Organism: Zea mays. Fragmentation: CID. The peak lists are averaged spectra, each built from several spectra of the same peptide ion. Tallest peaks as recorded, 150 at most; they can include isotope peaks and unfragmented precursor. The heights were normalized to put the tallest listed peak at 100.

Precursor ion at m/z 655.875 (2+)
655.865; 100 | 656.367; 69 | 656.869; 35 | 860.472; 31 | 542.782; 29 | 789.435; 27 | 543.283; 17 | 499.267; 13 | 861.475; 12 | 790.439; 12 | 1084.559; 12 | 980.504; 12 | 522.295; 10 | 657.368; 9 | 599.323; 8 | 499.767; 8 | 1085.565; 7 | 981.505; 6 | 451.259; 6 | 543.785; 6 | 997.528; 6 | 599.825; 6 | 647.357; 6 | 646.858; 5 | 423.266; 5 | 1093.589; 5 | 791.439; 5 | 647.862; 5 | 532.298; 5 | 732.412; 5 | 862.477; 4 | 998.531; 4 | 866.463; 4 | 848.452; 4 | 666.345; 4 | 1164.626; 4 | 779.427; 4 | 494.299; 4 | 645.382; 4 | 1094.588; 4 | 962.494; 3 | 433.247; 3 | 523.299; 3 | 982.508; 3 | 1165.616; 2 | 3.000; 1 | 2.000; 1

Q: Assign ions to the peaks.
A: y5 532.298, y6 +L 645.382, y7 +S 732.412, y8 +G 789.435, y9 +A 860.472, y10 +H 997.528, y10^2 499.267, y11 +S 1084.559, y11^2 542.782, y12^2 +I 599.323, b4 451.259, b5 +A 522.295, b7 +GS 666.345, b8 +L 779.427, b9 +S 866.463, b10 +N 980.504, b11 +L 1093.589, b12 +A 1164.626, b4-H2O 433.247, b9-H2O 848.452, b10-H2O 962.494, a4 423.266, a5 494.299, parent-H2O^2 646.858, parent-NH3^2 647.357, parent^2 655.865, y10^2 M+1 499.767, b5 M+1 523.299, y11^2 M+1 543.283, y11^2 M+2 543.785, y12^2 M+1 599.825, parent-NH3^2 M+1 647.862, parent^2 M+1 656.367, parent^2 M+2 656.869, parent^2 M+3 657.368, y8 M+1 790.439, y8 M+2 791.439, y9 M+1 861.475, y9 M+2 862.477, b10 M+1 981.505, b10 M+2 982.508, y10 M+1 998.531, y11 M+1 1085.565, b11 M+1 1094.588, b12 M+1 1165.616

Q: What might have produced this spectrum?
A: LISHAGSLSNLAK - 99%